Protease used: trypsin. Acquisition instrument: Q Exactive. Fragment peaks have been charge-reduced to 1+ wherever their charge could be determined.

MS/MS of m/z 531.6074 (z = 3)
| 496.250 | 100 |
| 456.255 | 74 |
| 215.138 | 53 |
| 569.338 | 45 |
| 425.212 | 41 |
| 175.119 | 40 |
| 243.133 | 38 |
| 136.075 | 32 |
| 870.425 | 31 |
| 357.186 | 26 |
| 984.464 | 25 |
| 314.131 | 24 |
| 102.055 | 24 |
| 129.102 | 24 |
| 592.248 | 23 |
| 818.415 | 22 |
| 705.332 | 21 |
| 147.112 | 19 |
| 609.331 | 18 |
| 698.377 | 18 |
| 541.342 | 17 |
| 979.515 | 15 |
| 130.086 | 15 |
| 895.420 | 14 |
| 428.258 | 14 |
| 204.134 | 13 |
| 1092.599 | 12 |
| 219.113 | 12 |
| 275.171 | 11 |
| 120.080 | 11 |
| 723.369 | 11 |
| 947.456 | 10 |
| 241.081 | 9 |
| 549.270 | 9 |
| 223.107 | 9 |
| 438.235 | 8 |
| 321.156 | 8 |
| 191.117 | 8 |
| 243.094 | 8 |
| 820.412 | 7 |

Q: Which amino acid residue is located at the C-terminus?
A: Arginine, i.e. R.

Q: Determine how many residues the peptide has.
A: It contains 14 residues.

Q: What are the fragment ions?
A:
175.119 → y1 +R
425.212 → y3 +SY
496.250 → y4 +A
609.331 → y5 +L
723.369 → y6 +N
895.420 → y8 +GD
357.186 → b3 +RAE
456.255 → b4 +V
569.338 → b5 +I
698.377 → b6 +E
870.425 → b8 +GD
984.464 → b9 +N
321.156 → y2-NH3
428.258 → a4
541.342 → a5
215.138 → int IE-CO
243.133 → int IE
102.055 → Imm-E
136.075 → Imm-Y

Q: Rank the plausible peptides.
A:
1) RAEVIEGDNLASYR [0.99]

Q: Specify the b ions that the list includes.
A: b3, b4, b5, b6, b8 and b9.